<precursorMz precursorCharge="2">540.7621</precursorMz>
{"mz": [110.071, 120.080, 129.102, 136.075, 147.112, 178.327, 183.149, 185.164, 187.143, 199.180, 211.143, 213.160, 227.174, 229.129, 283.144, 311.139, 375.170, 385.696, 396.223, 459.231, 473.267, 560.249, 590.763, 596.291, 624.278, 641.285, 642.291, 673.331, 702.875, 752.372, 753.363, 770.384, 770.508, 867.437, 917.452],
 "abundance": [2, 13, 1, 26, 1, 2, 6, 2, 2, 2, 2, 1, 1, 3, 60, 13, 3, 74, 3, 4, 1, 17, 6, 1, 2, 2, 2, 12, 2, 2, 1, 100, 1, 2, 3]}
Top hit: YFPLGQC[+125.0477]K
Probability correct: 0.99
Mods: N-ethylmaleimide on C7 | Formula: C51H73N11O13S | Theoretical neutral mass: 1079.5110 Da | Error: -1.3 ppm | Intensity explained: 91% | Bond coverage: 6 of 7 | Precursor neutral mass: 1079.510 Da
What each peak is: y6 (770.384); y6 2+ (385.696); a2 (283.144); Y immonium (136.075); y4 (560.249); b2 (311.139); F immonium (120.080); y5 (673.331); PL-CO internal (183.149); y7 2+ (459.231); PLGQ internal (396.223); y7 (917.452); y2 (375.170); PL internal (211.143); PLGQC[+125.0477] internal (624.278); y1-H2O (129.102); y6-NH3 (753.363); y1 (147.112)

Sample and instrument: The study's record names Yarrowia lipolytica and Rhodotorula toruloides. Recorded for this sample: strain: IFO0880; material: cells; method: label-free data-dependent acquisition, Orbitrap Fusion Lumos. Peptides were generated by digestion with trypsin. Precursor fragmentation: HCD.